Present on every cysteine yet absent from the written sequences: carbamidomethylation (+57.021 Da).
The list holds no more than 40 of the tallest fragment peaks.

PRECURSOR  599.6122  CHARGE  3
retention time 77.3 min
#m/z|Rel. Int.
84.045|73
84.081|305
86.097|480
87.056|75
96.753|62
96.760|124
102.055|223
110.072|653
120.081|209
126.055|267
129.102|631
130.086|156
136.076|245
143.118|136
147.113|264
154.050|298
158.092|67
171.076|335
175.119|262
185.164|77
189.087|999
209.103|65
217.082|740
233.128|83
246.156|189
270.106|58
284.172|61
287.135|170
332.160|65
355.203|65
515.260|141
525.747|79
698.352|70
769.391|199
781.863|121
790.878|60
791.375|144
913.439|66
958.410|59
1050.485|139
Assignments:
y(1): 147.113
y(2): 284.172
y(3): 355.203
y(8): 913.439
y(9): 1050.485
y(9)²⁺: 525.747
y(14)²⁺: 790.878
b(2): 217.082
y(1)-H2O: 129.102
y(1)-NH3: 130.086
y(14)-H2O²⁺: 781.863
b(3)-H2O: 270.106
a(2): 189.087
internal-AH: 209.103
internal-ANT: 287.135
Imm-E-H2O: 84.045
Imm-K-NH3: 84.081
Imm-L/I: 86.097
Imm-N: 87.056
Imm-E: 102.055
Imm-H: 110.072
Candidate sequences:
#1 SEANTMIHSINDEAHK	90%
PTMs: none
Molecular formula: C73H117N23O28S
Monoisotopic mass: 1795.8159 Da
Share of listed intensity explained: 64%
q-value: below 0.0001
Observed mass: 1795.815 Da
Order not shown by the fragments: S1-E2, A3-I7, S9-E13

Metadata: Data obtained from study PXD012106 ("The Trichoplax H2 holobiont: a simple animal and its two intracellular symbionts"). Material from Trichoplax sp. H2 was analysed. Sample conditions: material: whole animals. The peptides come from proteins digested with trypsin. The spectra come from Q Exactive, and fragmentation was by HCD.